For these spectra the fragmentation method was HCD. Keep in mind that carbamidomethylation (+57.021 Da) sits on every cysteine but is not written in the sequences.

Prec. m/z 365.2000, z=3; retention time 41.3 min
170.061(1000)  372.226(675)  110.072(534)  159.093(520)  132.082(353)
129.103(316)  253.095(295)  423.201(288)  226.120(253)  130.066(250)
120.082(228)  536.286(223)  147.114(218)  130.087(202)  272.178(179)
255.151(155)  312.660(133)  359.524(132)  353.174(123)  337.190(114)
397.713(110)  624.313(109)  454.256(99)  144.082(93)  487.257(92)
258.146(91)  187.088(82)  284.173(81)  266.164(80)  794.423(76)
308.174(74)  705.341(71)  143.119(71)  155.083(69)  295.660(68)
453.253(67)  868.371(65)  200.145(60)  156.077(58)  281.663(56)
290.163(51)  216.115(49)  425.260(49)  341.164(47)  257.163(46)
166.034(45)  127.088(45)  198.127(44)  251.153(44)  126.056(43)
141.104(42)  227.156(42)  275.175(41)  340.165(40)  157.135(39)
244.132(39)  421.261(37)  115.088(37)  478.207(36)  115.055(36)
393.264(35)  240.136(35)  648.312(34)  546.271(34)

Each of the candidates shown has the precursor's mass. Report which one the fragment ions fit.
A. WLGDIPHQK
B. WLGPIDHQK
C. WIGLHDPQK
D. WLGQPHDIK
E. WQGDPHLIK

C, sequence WIGLHDPQK. Looking at matched b and y ions, we get 5 for A, 5 for B, 10 for C, 4 for D and 2 for E.

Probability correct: 0.99
Peak labels: 110.072 Imm-H, 129.103 y1-H2O, 130.087 y1-NH3, 147.114 y1, 159.093 Imm-W, 244.132 y4++, 257.163 y2-H2O, 258.146 y2-NH3, 272.178 a2, 275.175 y2, 308.174 internal GLH, 312.660 y5++, 359.524 precursor-NH3+++, 372.226 y3, 397.713 y7++, 421.261 internal IGLH, 423.201 internal GLHD, 454.256 y8++, 478.207 internal HDPQ, 487.257 y4, 624.313 y5, 794.423 y7